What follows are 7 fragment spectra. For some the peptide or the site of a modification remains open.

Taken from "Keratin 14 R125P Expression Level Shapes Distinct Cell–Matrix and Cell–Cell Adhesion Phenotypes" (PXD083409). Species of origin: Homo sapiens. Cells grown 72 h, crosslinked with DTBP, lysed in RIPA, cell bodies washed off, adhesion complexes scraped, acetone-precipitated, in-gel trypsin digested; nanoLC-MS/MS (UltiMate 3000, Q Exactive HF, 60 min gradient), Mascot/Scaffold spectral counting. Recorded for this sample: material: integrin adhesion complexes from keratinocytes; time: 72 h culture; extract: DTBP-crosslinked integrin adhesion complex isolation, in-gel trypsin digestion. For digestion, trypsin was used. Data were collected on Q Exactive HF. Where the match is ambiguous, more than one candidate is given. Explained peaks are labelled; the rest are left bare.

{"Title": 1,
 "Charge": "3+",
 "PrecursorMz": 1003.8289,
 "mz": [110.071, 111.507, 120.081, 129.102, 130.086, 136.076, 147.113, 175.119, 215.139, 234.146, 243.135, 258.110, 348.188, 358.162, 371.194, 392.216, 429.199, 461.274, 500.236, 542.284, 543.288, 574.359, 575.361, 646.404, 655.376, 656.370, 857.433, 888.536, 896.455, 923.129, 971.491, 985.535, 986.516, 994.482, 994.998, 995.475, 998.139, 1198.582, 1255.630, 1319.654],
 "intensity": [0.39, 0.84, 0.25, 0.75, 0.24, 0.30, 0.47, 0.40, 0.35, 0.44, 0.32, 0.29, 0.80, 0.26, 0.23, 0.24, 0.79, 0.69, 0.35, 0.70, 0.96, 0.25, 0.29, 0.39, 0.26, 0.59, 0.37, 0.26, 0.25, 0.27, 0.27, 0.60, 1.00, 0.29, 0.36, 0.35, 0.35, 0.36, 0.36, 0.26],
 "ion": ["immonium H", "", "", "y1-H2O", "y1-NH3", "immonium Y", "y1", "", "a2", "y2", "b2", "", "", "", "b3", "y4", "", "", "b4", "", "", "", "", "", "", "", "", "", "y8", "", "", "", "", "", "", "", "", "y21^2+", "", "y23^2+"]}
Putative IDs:
1. LEQEIATYRSLLEGQEDHYNNLSASK isolated at M+1, 90%
Cleavages seen: 8 of 25

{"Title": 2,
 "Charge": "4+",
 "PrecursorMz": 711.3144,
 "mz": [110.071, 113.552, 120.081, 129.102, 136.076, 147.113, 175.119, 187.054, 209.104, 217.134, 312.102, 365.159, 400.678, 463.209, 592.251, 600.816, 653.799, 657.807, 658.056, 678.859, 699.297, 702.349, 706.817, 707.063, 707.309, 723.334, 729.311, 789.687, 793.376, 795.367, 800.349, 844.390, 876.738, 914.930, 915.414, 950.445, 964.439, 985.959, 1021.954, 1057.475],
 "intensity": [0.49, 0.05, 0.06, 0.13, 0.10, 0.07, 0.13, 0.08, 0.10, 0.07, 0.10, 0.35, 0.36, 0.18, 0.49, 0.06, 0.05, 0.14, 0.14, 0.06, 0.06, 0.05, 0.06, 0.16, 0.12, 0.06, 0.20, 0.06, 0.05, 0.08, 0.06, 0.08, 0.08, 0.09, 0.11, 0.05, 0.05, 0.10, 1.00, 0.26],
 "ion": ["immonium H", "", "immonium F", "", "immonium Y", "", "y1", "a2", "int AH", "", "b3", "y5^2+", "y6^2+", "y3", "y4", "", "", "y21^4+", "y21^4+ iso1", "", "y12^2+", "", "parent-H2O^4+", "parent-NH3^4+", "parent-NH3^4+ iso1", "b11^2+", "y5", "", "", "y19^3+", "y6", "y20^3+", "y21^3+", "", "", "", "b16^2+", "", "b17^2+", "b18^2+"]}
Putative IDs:
1. C(pyrocam)APFYNNRPWRPAEGQDAHEC(cam)QR, 35%
2. something else, 65%

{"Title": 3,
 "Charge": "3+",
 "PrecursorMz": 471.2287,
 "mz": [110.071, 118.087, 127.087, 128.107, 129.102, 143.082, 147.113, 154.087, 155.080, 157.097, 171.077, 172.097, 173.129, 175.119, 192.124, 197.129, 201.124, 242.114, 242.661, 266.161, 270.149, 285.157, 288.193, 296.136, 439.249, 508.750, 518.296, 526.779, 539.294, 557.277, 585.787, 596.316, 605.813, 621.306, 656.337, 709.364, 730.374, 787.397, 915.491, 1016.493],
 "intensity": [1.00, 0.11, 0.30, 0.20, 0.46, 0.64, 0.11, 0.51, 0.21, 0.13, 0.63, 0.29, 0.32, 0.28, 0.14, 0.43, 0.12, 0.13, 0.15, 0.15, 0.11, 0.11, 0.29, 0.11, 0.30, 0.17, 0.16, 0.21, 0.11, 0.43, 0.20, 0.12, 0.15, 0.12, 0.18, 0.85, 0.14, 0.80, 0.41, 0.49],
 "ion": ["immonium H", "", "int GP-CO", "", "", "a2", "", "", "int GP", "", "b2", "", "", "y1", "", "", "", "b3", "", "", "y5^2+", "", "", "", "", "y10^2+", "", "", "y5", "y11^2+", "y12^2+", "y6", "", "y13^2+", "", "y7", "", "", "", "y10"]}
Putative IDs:
1. GP(ox)AGPP(ox)GHP(ox)GPP(ox)GPR, 65%
2. something else, 35%

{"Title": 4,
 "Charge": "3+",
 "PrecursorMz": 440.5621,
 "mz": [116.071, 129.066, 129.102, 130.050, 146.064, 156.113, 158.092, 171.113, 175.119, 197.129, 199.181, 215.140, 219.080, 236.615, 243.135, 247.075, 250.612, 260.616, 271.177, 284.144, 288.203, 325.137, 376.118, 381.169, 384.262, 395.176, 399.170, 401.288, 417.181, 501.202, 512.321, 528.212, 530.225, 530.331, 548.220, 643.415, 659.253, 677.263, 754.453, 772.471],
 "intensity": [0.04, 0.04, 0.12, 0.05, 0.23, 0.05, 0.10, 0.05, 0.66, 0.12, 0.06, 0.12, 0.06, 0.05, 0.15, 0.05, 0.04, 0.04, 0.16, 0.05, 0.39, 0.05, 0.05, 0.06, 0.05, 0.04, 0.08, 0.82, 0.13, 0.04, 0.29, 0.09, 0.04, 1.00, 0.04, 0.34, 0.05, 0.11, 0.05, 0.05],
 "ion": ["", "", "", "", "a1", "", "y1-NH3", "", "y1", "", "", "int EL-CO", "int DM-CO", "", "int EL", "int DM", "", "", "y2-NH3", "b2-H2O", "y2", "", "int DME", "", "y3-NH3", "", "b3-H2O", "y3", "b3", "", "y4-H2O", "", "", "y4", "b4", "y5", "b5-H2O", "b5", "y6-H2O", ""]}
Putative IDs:
1. (+26)-M(ox)KDMELELLR, 90%
Cleavages seen: 7 of 9

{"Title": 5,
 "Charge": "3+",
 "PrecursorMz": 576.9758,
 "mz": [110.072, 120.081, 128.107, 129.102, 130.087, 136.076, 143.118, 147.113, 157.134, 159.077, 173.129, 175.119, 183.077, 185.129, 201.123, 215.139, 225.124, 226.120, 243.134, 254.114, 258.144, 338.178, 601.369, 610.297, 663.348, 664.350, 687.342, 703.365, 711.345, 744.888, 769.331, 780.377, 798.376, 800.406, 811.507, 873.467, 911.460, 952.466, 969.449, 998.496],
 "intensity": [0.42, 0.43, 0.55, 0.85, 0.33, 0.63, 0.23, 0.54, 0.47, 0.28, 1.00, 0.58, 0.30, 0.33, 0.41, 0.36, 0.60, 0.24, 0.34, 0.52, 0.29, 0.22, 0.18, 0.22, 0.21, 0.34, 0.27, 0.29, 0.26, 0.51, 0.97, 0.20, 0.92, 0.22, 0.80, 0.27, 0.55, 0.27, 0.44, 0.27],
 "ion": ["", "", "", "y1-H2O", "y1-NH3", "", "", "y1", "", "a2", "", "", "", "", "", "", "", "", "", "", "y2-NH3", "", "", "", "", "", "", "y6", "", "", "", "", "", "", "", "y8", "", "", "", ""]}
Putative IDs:
1. DAKNK(cam)LEGLEDALQK, 20%
2. DAK(cam)NKLEGLEDALQK, 20%
3. something else, 60%

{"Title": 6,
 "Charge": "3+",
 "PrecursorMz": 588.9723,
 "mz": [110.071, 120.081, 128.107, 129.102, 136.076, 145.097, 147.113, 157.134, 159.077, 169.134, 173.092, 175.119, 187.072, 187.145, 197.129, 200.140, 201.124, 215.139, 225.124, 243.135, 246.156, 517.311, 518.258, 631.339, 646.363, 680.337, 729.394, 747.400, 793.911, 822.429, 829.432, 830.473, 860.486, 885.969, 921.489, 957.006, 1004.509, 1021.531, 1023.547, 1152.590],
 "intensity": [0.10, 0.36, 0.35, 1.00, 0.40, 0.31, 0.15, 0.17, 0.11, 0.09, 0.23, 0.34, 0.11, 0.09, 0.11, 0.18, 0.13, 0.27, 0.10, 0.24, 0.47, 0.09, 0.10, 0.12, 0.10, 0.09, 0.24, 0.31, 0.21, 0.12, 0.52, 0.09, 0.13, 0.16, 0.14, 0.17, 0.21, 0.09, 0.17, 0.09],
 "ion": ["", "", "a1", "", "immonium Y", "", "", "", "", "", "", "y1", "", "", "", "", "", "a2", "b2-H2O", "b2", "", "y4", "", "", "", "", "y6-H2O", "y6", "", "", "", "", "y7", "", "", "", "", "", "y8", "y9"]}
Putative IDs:
1. (ac)-LSQELEYLTEDVKR, 80%
2. something else, 20%

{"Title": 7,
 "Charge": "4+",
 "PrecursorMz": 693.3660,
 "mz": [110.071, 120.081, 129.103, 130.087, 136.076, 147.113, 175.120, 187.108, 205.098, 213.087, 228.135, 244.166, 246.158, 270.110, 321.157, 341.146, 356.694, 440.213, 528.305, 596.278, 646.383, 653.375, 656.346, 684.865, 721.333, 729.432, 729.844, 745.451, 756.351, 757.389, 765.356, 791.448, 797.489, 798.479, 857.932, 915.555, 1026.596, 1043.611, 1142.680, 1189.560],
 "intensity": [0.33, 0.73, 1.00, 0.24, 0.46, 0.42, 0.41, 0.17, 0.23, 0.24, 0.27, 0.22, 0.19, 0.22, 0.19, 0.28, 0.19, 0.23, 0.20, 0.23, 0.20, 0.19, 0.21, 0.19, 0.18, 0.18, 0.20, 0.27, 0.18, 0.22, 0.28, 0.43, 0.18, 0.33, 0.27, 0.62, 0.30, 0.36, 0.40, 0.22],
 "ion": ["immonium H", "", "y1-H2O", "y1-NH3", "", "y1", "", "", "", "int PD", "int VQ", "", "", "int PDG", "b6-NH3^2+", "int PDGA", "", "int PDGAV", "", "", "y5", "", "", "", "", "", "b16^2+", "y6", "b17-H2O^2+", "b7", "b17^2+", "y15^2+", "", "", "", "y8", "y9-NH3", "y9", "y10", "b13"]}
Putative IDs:
1. KALHEGVGSGSGSPDGAVVQGLVEKLEK with a sodium ion in place of a proton (+21.982 Da) (unlocalised), 40%
2. something else, 60%